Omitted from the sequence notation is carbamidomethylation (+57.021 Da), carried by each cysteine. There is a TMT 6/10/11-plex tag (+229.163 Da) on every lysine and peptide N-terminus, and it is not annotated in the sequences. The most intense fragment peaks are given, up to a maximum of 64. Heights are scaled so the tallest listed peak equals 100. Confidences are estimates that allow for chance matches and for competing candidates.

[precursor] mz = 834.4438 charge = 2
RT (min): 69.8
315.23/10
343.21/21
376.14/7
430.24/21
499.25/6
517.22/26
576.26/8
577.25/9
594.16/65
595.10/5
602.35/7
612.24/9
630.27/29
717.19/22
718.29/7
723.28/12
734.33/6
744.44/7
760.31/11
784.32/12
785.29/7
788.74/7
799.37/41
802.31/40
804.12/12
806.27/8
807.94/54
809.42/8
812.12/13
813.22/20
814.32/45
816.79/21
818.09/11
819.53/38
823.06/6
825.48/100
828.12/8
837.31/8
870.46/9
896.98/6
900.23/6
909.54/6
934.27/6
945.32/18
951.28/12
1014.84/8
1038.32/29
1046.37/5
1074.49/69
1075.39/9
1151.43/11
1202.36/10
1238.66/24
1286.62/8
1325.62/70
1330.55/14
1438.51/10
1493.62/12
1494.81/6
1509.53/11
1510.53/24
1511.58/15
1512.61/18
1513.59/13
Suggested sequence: LSSLSDLEQQYR
Confidence: almost certain, 99%
Could also be: none close
Modifications: only the fixed ones
Formula: C69[13C]4H119N18[15N]O25
Precursor error: +0.1 ppm
Share of listed intensity explained: 59%
Organism: Mus musculus
Ion assignments: {"y4+": 594.16, "y5+": 723.28, "y7+": 951.28, "y8+": 1038.32, "y9+": 1151.43, "y10+": 1238.66, "y11+": 1325.62, "b1+": 343.21, "b2+": 430.24, "b3+": 517.22, "b4+": 630.27, "b5+": 717.19, "b7+": 945.32, "b8+": 1074.49, "b9+": 1202.36, "b10+": 1330.55, "b11+": 1493.62, "y4-NH3+": 577.25, "y7-NH3+": 934.27, "b3-H2O+": 499.25, "b4-H2O+": 612.24, "b6-H2O+": 814.32, "a1+": 315.23, "a4+": 602.35, "a8+": 1046.37, "p-H2O++": 825.48, "y4+ isotope": 595.10, "b5+ isotope": 718.29, "b8+ isotope": 1075.39, "b11+ isotope": 1494.81}

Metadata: Species: Mus musculus. Protease used: trypsin. Acquired with CID fragmentation. Fragment tolerance: 0.5 m/z.